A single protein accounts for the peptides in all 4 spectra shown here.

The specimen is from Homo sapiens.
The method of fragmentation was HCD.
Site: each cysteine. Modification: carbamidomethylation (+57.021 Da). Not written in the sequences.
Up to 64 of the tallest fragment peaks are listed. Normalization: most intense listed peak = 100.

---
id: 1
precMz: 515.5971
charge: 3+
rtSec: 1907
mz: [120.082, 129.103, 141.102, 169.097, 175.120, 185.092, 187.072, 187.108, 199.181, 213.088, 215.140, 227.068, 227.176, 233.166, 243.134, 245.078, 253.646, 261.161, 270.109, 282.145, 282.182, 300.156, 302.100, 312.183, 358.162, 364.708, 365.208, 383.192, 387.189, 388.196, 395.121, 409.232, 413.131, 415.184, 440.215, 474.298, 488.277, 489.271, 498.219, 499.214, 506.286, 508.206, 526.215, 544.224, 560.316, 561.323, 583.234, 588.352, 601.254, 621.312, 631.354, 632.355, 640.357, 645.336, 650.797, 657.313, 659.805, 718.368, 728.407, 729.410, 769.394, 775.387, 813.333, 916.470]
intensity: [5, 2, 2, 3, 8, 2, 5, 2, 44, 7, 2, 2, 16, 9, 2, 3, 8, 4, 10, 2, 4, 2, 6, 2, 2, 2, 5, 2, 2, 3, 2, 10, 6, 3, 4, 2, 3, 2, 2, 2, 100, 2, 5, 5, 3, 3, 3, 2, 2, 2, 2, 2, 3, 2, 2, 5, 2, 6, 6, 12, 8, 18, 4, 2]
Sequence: LLEDEGLGPDPPHR
ID confidence: very strong, 99%
Fragment matches: 175.120: y1; 409.232: y3; 506.286: y4; 253.646: y4++; 621.312: y5; 718.368: y6; 775.387: y7; 388.196: y7++; 659.805: y12++; 227.176: b2; 657.313: b6; 488.277: y4-H2O; 650.797: y12-H2O++; 199.181: a2; 185.092: int(PD-CO); 187.072: int(EG); 213.088: int(PD); 215.140: int(LE-CO); 227.068: int(ED-H2O); 243.134: int(LE); 245.078: int(ED); 270.109: int(GPD); 282.145: int(EGL-H2O); 300.156: int(EGL); 302.100: int(DEG); 358.162: int(LED); 383.192: int(LGPD); 415.184: int(DEGL)

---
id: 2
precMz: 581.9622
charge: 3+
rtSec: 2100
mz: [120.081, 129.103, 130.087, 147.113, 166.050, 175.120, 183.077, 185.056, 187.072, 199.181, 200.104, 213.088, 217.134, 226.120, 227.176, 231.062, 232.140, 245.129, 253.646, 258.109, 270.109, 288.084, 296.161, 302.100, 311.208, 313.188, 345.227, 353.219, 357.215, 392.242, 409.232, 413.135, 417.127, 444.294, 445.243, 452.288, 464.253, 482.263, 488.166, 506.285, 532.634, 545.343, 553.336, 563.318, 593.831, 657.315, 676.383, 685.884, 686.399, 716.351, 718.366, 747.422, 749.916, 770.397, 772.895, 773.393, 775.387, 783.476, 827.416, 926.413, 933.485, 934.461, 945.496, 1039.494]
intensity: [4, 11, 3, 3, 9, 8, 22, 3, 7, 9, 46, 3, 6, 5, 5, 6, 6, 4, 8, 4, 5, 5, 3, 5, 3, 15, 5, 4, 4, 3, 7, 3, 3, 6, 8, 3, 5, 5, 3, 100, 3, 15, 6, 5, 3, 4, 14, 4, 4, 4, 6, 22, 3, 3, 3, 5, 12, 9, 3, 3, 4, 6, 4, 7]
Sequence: AQLLEDEGLGPDPPHR
ID confidence: very strong, 99%
Fragment matches: 175.120: y1; 409.232: y3; 506.285: y4; 253.646: y4++; 718.366: y6; 775.387: y7; 945.496: y9; 716.351: y13++; 772.895: y14++; 200.104: b2; 313.188: b3; 183.077: b2-NH3; 296.161: b3-NH3; 187.072: int(EG); 199.181: int(LL-CO); 213.088: int(PD); 227.176: int(LL); 270.109: int(GPD); 302.100: int(DEG); 773.393: y14++ iso1

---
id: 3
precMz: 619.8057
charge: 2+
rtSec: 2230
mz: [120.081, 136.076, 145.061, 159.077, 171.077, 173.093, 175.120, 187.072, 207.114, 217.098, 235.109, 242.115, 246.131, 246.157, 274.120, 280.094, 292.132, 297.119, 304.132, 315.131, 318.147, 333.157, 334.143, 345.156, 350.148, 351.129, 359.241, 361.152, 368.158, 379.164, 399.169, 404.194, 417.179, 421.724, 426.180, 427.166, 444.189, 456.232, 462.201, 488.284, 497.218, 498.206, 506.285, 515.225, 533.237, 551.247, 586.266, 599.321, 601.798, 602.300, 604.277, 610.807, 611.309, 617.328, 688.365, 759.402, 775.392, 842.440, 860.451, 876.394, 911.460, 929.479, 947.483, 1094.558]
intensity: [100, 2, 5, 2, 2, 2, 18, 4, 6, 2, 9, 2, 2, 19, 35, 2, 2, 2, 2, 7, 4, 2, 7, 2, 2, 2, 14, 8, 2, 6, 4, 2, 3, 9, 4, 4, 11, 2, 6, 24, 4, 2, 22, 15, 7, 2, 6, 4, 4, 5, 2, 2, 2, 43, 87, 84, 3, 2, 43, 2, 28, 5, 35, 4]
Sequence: GSFSTAAEELAR
ID confidence: very strong, 99%
Fragment matches: 175.120: y1; 246.157: y2; 359.241: y3; 488.284: y4; 617.328: y5; 688.365: y6; 759.402: y7; 860.451: y8; 947.483: y9; 1094.558: y10; 145.061: b2; 292.132: b3; 379.164: b4; 551.247: b6; 599.321: y5-H2O; 842.440: y8-H2O; 421.724: y8-H2O++; 929.479: y9-H2O; 274.120: b3-H2O; 361.152: b4-H2O; 462.201: b5-H2O; 533.237: b6-H2O; 604.277: b7-H2O; 610.807: precursor-H2O++; 173.093: int(TA); 207.114: int(SF-CO); 217.098: int(SF-H2O); 235.109: int(SF); 120.081: imm F; 611.309: precursor-H2O++ iso1

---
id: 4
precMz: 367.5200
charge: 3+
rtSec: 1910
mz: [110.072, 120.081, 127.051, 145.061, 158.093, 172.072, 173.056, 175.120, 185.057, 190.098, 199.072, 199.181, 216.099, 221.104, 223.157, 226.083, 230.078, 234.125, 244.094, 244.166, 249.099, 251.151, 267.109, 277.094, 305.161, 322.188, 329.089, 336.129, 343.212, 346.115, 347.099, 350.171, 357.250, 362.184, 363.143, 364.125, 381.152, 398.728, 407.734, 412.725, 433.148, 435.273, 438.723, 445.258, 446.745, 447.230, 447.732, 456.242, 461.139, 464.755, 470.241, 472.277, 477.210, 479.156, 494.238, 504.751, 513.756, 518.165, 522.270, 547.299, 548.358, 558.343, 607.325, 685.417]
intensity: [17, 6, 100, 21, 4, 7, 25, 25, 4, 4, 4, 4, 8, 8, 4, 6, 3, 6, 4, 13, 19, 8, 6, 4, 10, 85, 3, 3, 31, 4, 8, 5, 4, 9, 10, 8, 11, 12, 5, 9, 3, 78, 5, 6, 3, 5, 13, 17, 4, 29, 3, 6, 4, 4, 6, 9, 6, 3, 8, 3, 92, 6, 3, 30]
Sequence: GDNEHLIFR
ID confidence: strong, 90%
Fragment matches: 175.120: y1; 322.188: y2; 435.273: y3; 548.358: y4; 685.417: y5; 343.212: y5++; 407.734: y6++; 464.755: y7++; 522.270: y8++; 173.056: b2; 158.093: y1-NH3; 305.161: y2-NH3; 398.728: y6-H2O++; 456.242: y7-NH3++; 513.756: y8-NH3++; 145.061: a2; 216.099: int(NE-CO); 223.157: int(HL-CO); 226.083: int(NE-H2O); 230.078: int(DN); 244.094: int(NE); 249.099: int(EH-H2O); 251.151: int(HL); 267.109: int(EH); 363.143: int(NEH-H2O); 381.152: int(NEH); 494.238: int(NEHL); 110.072: imm H; 120.081: imm F

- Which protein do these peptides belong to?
  Disabled homolog 2-interacting protein (DAB2IP, Q5VWQ8).

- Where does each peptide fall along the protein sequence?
  GDNEHLIFR (405-413), GSFSTAAEELAR (873-884), AQLLEDEGLGPDPPHR (1011-1026), LLEDEGLGPDPPHR (1013-1026).

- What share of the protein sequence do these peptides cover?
  In residues: 37 of 1189, or 3%.